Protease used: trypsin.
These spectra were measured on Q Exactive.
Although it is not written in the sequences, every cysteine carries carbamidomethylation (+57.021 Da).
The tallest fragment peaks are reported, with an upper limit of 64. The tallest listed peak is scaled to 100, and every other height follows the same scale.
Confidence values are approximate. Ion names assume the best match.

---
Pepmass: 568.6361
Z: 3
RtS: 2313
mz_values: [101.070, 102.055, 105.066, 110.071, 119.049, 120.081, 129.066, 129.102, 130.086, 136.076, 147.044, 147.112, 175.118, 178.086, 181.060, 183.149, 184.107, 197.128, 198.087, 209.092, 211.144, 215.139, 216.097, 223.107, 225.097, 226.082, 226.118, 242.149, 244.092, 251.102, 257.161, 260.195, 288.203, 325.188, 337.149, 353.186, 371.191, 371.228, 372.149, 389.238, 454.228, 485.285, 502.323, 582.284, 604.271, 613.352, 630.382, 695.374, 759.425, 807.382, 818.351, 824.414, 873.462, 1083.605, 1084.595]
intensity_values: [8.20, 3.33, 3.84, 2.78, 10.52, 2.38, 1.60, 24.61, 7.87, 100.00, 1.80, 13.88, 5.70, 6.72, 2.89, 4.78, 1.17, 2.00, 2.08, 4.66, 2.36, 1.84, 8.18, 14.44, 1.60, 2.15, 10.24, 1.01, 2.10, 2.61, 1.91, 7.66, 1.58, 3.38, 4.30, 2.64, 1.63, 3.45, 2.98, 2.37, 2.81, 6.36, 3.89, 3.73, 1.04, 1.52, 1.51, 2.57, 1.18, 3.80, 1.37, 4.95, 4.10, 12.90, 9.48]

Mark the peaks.
101.070: immonium Q
102.055: immonium E
129.102: y_1-H2O
130.086: y_1-NH3
136.076: immonium Y
147.112: y_1
183.149: internal PI-CO
198.087: internal SQ-H2O
211.144: internal PI
216.097: internal SQ
223.107: a_2
226.082: internal NE-H2O
242.149: internal QL
244.092: internal NE
251.102: b_2
260.195: y_2
325.188: internal PIN
371.191: internal EQL
371.228: y_3-H2O
372.149: internal NEQ
389.238: y_3
454.228: internal PINE
502.323: y_4
582.284: internal PINEQ
604.271: b_5-NH3
613.352: y_5-NH3
630.382: y_5
695.374: internal PINEQL
759.425: y_6
873.462: y_7
1083.605: y_9

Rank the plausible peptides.
YSQNKPINEQLEIK, almost certain, 99%

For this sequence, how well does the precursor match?
The calculated value is m/z 568.6369, and the resulting error is -1.5 ppm.

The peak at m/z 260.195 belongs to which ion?
Assignment for m/z 260.195: y_2, i.e. the last 2 residues (IK), charge 1+.

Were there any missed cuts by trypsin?
None were missed.

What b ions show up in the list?
b2.